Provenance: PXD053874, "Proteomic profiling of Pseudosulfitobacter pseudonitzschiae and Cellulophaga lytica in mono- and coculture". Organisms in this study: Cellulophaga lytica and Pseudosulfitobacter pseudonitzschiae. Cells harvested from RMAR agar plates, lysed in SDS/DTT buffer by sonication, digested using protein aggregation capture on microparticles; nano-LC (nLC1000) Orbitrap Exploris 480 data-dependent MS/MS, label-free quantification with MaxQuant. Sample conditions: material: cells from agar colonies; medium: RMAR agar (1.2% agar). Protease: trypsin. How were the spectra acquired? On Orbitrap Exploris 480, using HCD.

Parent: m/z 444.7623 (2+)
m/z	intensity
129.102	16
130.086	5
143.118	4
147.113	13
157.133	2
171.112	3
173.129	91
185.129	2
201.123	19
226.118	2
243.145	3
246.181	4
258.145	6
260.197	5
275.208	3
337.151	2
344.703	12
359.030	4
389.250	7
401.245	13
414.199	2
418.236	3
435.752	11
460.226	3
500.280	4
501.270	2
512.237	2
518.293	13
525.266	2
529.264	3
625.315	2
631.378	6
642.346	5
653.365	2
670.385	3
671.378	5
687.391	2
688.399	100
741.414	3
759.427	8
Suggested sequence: SLGIENKK
ID confidence: 0.99
Elemental formula: C38H69N11O13
Calculated monoisotopic mass: 887.5076 Da
Precursor mass error: +2.7 ppm
Cleavages seen: 7 of 7
Protein match: Large ribosomal subunit protein uL4 (rplD, F0REZ3)
Protein positions: 145-152
Species: Cellulophaga lytica
Labelled peaks: 129.10 [y1-H2O], 130.09 [y1-NH3], 143.12 [int LG-CO], 147.11 [y1], 171.11 [int LG], 173.13 [a2], 201.12 [b2], 243.15 [int NK], 258.15 [b3], 275.21 [y2], 344.70 [y6 2+], 389.25 [y3], 401.25 [y7 2+], 414.20 [int GIEN], 435.75 [precursor-H2O 2+], 500.28 [y4-H2O], 501.27 [y4-NH3], 518.29 [y4], 631.38 [y5], 670.39 [y6-H2O], 671.38 [y6-NH3], 688.40 [y6]
Probable co-eluting peptide: KGDEVIVK, 2+, precursor 444.26. Ions: 246.18 [y2], 529.26 [b5], 642.35 [b6], 741.41 [b7], 759.43 [y7]